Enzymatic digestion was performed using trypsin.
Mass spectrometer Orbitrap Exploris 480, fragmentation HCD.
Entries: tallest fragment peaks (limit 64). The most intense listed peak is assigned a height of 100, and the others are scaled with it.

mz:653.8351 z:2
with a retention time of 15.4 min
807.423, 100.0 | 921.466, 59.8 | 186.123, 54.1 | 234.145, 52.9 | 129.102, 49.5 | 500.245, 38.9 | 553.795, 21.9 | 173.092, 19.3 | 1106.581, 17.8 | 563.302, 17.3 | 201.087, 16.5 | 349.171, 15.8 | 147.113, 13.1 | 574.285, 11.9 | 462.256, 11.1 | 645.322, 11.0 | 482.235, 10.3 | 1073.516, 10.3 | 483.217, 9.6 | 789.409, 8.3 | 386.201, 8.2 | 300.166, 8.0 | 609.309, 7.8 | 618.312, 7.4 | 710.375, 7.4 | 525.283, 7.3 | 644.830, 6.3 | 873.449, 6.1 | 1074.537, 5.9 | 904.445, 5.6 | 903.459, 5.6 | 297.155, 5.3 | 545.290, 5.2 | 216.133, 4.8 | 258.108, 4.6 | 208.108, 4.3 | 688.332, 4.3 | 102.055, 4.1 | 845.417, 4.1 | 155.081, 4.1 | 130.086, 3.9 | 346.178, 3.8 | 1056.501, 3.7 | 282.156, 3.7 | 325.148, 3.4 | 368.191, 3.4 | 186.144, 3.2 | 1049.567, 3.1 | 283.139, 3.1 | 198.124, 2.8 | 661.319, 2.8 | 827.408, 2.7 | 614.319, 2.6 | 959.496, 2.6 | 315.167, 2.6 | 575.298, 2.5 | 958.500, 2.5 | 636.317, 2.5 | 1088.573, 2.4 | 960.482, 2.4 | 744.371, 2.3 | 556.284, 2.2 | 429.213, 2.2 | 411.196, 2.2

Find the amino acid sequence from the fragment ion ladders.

Neutral precursor mass: 1305.656 Da, from m/z 653.8351 at charge 2+.

y-ion ladder, read starting at the C-terminus, from H2O plus a proton (19.018):
y1 147.113: +128.095 = K
y2 234.145: +87.032 = S
y3 349.171: +115.026 = D
y4 462.256: +113.085 = L/I
y5 563.302: +101.046 = T
y6 710.375: +147.073 = F
y7 807.423: +97.048 = P
y8 921.466: +114.043 = N
y9 1049.567: +128.101 = K
y10 1106.581: +57.014 = G
Whole peptide (MH+) minus the last y ion: 200.08 = possibly A + E, or C + P

Beginning at a proton (1.007), read the b ions from the N-terminus:
b2 201.087: +200.080 = possibly A + E, or C + P
b3 258.108: +57.021 = G
b4 386.201: +128.093 = K
b5 500.245: +114.044 = N
b7 744.371: +244.126 = possibly F + P, or L/I + M
b8 845.417: +101.046 = T
b9 958.500: +113.083 = L/I
b10 1073.516: +115.016 = D
From the last b ion up to MH+ less water: 215.14 = possibly K + S

Combined: [gap 200.080]GKNPFTLDSK. These steps give only the mass of each gap. I and L are not distinguished.

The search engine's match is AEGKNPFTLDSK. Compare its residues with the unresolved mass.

AE weighs 200.080, for the gap of 200.080.
Peptide mass: 1305.656 Da (calculated).

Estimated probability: 0.99
Interpreted peaks:
* 102.055 = imm(E)
* 129.102 = y1-H2O
* 130.086 = y1-NH3
* 147.113 = y1
* 173.092 = a2
* 186.123 = internal GK
* 201.087 = b2
* 216.133 = y2-H2O
* 234.145 = y2
* 258.108 = b3
* 297.155 = internal EGK-H2O
* 300.166 = internal GKN
* 315.167 = internal EGK
* 346.178 = internal PFT
* 349.171 = y3
* 368.191 = b4-H2O
* 386.201 = b4
* 462.256 = y4
* 482.235 = b5-H2O
* 483.217 = b5-NH3
* 500.245 = b5
* 525.283 = y9(2+)
* 545.290 = y5-H2O
* 553.795 = y10(2+)
* 563.302 = y5
* 574.285 = internal PFTLD
* 609.309 = y11-H2O(2+)
* 618.312 = y11(2+)
* 644.830 = p-H2O(2+)
* 645.322 = p-NH3(2+)
* 661.319 = internal PFTLDS
* 710.375 = y6
* 744.371 = b7
* 789.409 = y7-H2O
* 807.423 = y7
* 827.408 = b8-H2O
* 845.417 = b8
* 903.459 = y8-H2O
* 904.445 = y8-NH3
* 921.466 = y8
* 958.500 = b9
* 959.496 = b9 isotope
* 1049.567 = y9
* 1056.501 = b10-NH3
* 1073.516 = b10
* 1088.573 = y10-H2O
* 1106.581 = y10